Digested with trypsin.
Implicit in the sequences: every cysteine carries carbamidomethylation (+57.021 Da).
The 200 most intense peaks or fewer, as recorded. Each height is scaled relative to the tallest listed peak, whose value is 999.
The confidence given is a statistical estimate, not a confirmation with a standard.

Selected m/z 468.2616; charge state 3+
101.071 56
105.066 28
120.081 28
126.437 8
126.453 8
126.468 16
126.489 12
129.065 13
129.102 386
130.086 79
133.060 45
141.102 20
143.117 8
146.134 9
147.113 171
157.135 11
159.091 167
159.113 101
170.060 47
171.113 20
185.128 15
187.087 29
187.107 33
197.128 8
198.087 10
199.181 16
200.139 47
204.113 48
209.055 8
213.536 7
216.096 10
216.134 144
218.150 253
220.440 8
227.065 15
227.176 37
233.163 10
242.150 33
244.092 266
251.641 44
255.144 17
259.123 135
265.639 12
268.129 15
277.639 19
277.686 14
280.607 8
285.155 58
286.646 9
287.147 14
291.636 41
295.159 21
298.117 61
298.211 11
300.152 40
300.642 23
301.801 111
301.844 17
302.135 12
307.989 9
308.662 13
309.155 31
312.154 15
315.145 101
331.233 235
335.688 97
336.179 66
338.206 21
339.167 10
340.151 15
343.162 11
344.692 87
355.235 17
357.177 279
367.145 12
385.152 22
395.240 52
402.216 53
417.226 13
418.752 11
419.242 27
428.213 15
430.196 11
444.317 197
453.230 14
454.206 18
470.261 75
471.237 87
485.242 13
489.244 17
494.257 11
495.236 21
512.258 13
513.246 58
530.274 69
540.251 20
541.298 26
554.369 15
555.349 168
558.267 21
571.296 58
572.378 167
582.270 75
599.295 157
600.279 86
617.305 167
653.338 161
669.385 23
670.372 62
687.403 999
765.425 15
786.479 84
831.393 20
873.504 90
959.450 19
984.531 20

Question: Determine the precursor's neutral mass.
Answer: The expression (m/z − 1.00728) × 3 evaluates to 1401.763 Da.

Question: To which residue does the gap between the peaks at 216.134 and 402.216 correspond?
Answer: gap=186.082; residue=tryptophan (W); residue mass=186.079

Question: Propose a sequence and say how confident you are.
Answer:
1) SKWQSVDQLLAK: 99%

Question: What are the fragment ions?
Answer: 101.071 -> immonium Q; 129.102 -> y1-H2O; 130.086 -> y1-NH3; 147.113 -> y1; 157.135 -> internal-LA-CO; 159.091 -> immonium W; 159.113 -> internal-SV-CO; 185.128 -> internal-LA; 187.107 -> internal-SV; 198.087 -> internal-QS-H2O; 199.181 -> internal-LL-CO; 200.139 -> y2-H2O; 216.096 -> internal-QS; 216.134 -> b2; 218.150 -> y2; 227.176 -> internal-LL; 242.150 -> internal-QL; 244.092 -> internal-DQ; 265.639 -> b4(2+); 287.147 -> internal-WQ-CO; 298.211 -> internal-LLA; 300.152 -> b5-H2O(2+); 300.642 -> b5-NH3(2+); 302.135 -> internal-SVD; 309.155 -> b5(2+); 315.145 -> internal-WQ; 331.233 -> y3; 335.688 -> y6-NH3(2+); 343.162 -> internal-VDQ; 355.235 -> internal-QLL; 357.177 -> internal-DQL; 402.216 -> b3; 430.196 -> internal-QSVD; 444.317 -> y4; 470.261 -> internal-DQLL; 512.258 -> b4-H2O; 513.246 -> b4-NH3; 530.274 -> b4; 555.349 -> y5-NH3; 572.378 -> y5; 599.295 -> b5-H2O; 600.279 -> b5-NH3; 617.305 -> b5; 669.385 -> y6-H2O; 670.372 -> y6-NH3; 687.403 -> y6; 786.479 -> y7; 831.393 -> b7; 873.504 -> y8; 959.450 -> b8; 984.531 -> y9-NH3

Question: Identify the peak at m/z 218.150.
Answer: m/z: 218.150 | Ion: y2 | Description: the last 2 residues (AK), charge 1+

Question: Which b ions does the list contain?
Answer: b2, b3, b4, b5, b7 and b8.

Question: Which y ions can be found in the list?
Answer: y1, y2, y3, y4, y5, y6, y7 and y8.

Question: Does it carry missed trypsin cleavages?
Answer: 1, C-terminal to K2.